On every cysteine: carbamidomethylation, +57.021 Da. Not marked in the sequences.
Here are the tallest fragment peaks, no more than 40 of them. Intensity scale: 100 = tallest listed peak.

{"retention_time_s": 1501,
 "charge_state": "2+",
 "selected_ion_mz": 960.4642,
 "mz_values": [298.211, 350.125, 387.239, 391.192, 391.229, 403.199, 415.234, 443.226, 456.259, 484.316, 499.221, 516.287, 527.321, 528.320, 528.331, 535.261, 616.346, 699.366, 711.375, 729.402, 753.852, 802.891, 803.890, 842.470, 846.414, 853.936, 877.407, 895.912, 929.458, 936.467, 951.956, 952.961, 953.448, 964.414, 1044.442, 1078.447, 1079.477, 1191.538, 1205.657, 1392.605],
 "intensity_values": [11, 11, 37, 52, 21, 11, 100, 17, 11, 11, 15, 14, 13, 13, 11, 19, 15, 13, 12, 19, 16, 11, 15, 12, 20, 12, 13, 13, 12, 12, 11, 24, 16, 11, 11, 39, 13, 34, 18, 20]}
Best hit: LAMVLSNLNNNMDVESR (prob. 0.90)
Calculated mass: 1918.9241 Da
Bond coverage: 7 of 16
Organism: Homo sapiens
Order not fixed by the main ion series: L1-M3, S6-N7, N10-V14, E15-R17
Identified fragments: 391.19 (y3), 964.41 (y8), 1078.45 (y9), 1191.54 (y10), 1392.61 (y12), 802.89 (y14++), 415.23 (b4), 528.32 (b5), 729.40 (b7), 842.47 (b8), 711.38 (b7-H2O), 387.24 (a4), 951.96 (p-NH3++)

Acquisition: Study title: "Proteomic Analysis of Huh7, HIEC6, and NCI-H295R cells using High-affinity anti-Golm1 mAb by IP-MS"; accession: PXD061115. Species sampled: Homo sapiens. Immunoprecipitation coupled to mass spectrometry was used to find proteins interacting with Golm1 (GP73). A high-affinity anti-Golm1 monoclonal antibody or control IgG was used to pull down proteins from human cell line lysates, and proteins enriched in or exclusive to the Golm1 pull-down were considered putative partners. Sample conditions: strain: NCI-H295R; treatment: control IgG pull-down; extract: immunoprecipitation. Protease for the digest: trypsin. MS used: Bruker Daltonics timsTOF series.